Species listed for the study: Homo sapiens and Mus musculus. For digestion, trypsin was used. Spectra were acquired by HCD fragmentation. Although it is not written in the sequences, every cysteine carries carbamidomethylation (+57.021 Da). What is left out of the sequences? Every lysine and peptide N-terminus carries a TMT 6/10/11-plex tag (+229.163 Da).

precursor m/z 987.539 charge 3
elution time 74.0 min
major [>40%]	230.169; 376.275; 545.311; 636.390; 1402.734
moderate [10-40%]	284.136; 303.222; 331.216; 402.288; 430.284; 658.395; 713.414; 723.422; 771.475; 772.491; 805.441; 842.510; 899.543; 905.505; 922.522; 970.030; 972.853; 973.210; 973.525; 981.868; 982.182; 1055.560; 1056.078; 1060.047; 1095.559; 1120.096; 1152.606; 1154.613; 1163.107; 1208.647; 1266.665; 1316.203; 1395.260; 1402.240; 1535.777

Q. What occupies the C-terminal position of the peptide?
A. Lysine, symbol K.

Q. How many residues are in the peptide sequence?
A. 24 amino acid residues.

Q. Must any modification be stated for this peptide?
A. Modifications to report: none.

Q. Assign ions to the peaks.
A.
y1 +K 376.28
y3 +PY 636.39
y4 +S 723.42
y6 +AQ 922.52
y9 +ANT 1208.65
y12 +PET 1535.78
y18++ 1060.05
y19++ +A 1095.56
b1 +T 331.22
b2 +V 430.28
b3 +D 545.31
b4 +L 658.40
b5 +L 771.48
b6 +A 842.51
b7 +G 899.54
b12++ 713.41
b19++ 1055.56
b21++ +QS 1163.11
y6-NH3 905.51
b21-NH3++ 1154.61
a1 303.22
a2 402.29
precursor-NH3+++ 981.87
tag ion 230.17

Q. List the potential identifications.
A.
#1 TVDLLAGLGAERPETANTAQSPYK (0.99)

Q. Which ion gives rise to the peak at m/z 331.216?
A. The annotation at m/z 331.216 is b1, which stands for the first residue (T), charge 1+.